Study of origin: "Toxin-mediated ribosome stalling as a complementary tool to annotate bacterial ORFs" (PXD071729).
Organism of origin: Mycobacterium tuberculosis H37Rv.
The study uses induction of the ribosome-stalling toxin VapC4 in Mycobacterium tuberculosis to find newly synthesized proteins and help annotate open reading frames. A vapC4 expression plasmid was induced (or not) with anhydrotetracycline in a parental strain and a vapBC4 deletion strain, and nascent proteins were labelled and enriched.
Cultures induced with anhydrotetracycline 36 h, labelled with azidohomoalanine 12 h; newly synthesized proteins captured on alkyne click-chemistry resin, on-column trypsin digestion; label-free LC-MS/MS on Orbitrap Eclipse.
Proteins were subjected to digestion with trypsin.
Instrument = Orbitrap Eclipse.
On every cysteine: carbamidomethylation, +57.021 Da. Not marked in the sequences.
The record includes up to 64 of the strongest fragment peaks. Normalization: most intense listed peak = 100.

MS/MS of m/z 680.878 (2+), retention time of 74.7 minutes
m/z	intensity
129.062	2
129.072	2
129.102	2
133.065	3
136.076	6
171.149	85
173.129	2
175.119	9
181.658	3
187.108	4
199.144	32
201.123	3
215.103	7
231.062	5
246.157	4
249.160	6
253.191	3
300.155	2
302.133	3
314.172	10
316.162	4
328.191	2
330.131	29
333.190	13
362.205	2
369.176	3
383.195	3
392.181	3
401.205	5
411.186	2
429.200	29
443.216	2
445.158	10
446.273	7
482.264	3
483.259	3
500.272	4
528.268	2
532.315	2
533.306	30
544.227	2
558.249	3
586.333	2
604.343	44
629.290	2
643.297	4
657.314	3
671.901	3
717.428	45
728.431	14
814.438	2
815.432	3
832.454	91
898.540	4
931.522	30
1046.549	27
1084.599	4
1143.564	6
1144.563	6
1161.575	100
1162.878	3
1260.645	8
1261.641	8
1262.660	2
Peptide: LYDAGIPVVASGAK, 90%
Chemical formula: C62H101N15O19; Intensity explained: 6%; Cleavages seen: 6 of 13; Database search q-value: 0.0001; From protein: Cell division protein ZapE (Rv2670c, I6Y1G3); Observed mass: 1359.741 Da
Peak annotations: 129.102 y1-H2O, 136.076 imm Y, 201.123 y2-NH3, 249.160 a2, 362.205 y4, 392.181 b3, 532.315 y6, 728.431 y8, 898.540 y10, 1084.599 y12
Probable second peptide in the scan: VVDDVDLASISAR, 2+, precursor 680.36. Ions: 175.119 y1, 199.144 b2, 246.157 y2, 314.172 b3, 333.190 y3, 429.200 b4, 446.273 y4, 528.268 b5, 533.306 y5, 604.343 y6, 643.297 b6, 717.428 y7, 832.454 y8, 931.522 y9, 1046.549 y10, 1161.575 y11, 1260.645 y12